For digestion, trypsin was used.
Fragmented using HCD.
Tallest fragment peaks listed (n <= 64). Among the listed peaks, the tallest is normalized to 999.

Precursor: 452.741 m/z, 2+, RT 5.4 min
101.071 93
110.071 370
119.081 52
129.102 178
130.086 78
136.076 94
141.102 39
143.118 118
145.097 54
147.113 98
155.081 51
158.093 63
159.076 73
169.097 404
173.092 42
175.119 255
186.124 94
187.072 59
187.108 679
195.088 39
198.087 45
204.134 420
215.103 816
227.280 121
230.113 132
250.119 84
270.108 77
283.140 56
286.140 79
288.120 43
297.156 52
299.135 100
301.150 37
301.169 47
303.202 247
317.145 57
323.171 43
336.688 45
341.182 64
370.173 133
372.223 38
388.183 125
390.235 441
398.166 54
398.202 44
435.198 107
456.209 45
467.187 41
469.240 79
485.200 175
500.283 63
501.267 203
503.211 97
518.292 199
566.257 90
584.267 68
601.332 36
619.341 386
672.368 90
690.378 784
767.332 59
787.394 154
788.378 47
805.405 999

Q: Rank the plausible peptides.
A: {"VDATQSVGK": 0.99}

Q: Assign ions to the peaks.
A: 805.405 (y8) | 215.103 (b2) | 690.378 (y7) | 187.108 (a2) | 390.235 (y4) | 204.134 (y2) | 619.341 (y6) | 303.202 (y3) | 501.267 (y5-NH3) | 518.292 (y5) | 129.102 (y1-H2O) | 787.394 (y8-H2O) | 230.113 (int. TQ) | 388.183 (int. ATQS) | 299.135 (int. TQS-H2O) | 147.113 (y1) | 186.124 (y2-H2O) | 101.071 (imm. Q) | 672.368 (y7-H2O) | 286.140 (b3) | 130.086 (y1-NH3) | 270.108 (int. DAT-H2O) | 159.076 (int. DA-CO) | 584.267 (b6-H2O) | 500.283 (y5-H2O) | 187.072 (int. DA) | 317.145 (int. TQS) | 283.140 (int. ATQ-H2O) | 145.097 (int. AT-CO) | 155.081 (int. AT-H2O) | 788.378 (y8-NH3) | 301.169 (y6-H2O 2+) | 336.688 (y7-H2O 2+) | 288.120 (int. DAT) | 173.092 (int. AT) | 372.223 (y4-H2O) | 301.150 (int. ATQ) | 601.332 (y6-H2O)

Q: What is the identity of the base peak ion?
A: Peak m/z 805.405 -> y8: the last 8 residues (DATQSVGK), charge 1+.

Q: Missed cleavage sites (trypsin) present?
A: Missed sites: 0.

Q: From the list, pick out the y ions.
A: y1, y2, y3, y4, y5, y6, y7 and y8.

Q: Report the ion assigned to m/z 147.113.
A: The ion observed at m/z 147.113 is y1. It represents the last residue (K), charge 1+.